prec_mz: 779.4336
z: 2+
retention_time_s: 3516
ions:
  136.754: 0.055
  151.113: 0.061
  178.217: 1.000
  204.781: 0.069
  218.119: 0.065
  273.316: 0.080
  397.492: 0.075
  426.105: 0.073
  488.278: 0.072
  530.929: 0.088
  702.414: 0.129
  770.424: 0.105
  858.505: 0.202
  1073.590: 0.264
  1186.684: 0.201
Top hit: EK[GG]LSQGVTLVVDR
Estimated confidence: 90%
Modifications: a diglycine remnant of ubiquitin on K2
Molecular formula: C66H116N20O23
Error: +0.3 ppm
Bonds covered: 5 of 12
Peak annotations: 488.278 -> y4 | 702.414 -> y6 | 858.505 -> y8 | 1073.590 -> y10 | 1186.684 -> y11 | 770.424 -> precursor-H2O 2+

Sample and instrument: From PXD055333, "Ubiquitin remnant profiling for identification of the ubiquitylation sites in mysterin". In terms of species, the sample is from Homo sapiens. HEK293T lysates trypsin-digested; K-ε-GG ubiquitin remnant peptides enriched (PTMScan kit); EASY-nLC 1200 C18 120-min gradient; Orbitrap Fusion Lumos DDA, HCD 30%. Sample details: strain: HEK293T; material: cells; genotype: mysterin RING finger mutant (H4014N) overexpression; extract: K-ε-GG ubiquitin remnant peptide enrichment. The protease used was trypsin. Mass spectrometer Orbitrap Fusion Lumos, fragmentation HCD.